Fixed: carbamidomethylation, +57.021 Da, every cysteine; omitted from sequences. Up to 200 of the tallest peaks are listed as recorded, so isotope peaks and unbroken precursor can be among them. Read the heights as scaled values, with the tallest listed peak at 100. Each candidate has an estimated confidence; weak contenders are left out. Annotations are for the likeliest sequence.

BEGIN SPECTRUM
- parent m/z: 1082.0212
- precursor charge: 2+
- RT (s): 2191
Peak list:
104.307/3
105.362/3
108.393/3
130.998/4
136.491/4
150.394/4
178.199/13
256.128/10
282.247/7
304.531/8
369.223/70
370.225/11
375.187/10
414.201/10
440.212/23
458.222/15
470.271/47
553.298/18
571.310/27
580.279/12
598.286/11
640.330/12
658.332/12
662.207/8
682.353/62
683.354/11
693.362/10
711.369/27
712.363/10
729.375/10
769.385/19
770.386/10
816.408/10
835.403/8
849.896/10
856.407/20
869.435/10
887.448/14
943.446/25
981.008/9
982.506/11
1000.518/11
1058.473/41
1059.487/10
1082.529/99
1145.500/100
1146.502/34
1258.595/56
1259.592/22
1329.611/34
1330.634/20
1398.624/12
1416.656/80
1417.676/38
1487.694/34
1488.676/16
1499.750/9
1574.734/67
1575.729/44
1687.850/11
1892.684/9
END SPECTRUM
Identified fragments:
  256.13 b3-H2O
  369.22 y3
  370.23 y3 iso1
  375.19 b4
  458.22 b5-H2O
  470.27 y4
  571.31 b6-H2O
  658.33 b7-H2O
  682.35 y6
  683.35 y6 iso1
  729.38 b8-H2O
  769.39 y7
  770.39 y7 iso1
  816.41 b9-H2O
  835.40 y17-H2O++
  856.41 y8
  887.45 b10-H2O
  943.45 y9
  1000.52 b11-H2O
  1058.47 y10
  1145.50 y11
  1146.50 y11 iso1
  1258.60 y12
  1259.59 y12 iso1
  1329.61 y13
  1398.62 y14-H2O
  1416.66 y14
  1487.69 y15
  1574.73 y16
  1575.73 y16 iso1
Proposed sequence: SSVTTLSASALSDSSSPDTPPR
How sure: confident
Calculated monoisotopic mass: 2162.0339 Da
Precursor mass error: -2.8 ppm
Explained intensity: 68%
Bonds covered: 14 of 21
Precursor neutral mass: 2162.028 Da
Residues the ladder does not order: S1-T4, T5-L6, P17-D18, P20-R22

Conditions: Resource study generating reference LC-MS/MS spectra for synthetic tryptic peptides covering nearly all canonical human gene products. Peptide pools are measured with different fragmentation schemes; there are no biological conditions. The sample: run type: standard. MS2 fragmentation method: HCD. Source: synthetic peptides.